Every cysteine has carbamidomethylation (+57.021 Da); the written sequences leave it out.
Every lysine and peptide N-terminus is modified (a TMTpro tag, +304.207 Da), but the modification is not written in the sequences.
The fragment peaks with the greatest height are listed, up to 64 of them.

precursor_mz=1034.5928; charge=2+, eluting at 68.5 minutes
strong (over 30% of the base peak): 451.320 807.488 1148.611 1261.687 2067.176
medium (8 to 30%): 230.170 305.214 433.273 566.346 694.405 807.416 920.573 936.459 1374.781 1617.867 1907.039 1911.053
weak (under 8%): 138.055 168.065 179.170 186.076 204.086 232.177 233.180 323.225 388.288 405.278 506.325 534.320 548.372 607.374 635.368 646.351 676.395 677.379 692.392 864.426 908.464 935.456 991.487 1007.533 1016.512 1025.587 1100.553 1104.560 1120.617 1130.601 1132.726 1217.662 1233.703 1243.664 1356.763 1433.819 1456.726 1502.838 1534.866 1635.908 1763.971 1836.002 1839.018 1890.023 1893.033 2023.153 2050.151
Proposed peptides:
- QTTGDEVLIIQDK: 99%
Modified residues: only the fixed ones | Mass error: +0.1 ppm | Bond coverage: 11 of 12
Interpreted peaks:
  451.320 y1
  566.346 y2
  694.405 y3
  807.488 y4
  920.573 y5
  1132.726 y7
  1433.819 y10
  1534.866 y11
  1635.908 y12
  433.273 b1
  534.320 b2
  635.368 b3
  692.392 b4
  807.416 b5
  936.459 b6
  1148.611 b8
  1261.687 b9
  1374.781 b10
  1502.838 b11
  1617.867 b12
  676.395 y3-H2O
  677.379 y3-NH3
  1130.601 b8-H2O
  1356.763 b10-H2O
  405.278 a1
  506.325 a2
  607.374 a3
  908.464 a6
  1120.617 a8
  1233.703 a9
  1025.587 parent-H2O++
  305.214 intact tag

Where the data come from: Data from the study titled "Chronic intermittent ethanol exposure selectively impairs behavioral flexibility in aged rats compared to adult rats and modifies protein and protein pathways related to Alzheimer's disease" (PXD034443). Material from Rattus norvegicus was analysed. Recorded for this sample: material: hippocampus; time: aged (70 weeks old at start); tmt mix: ethanol gavage and water gavage rats; fraction: 19. Digestion: trypsin. The mass spectrometer used for acquisition was Q Exactive HF.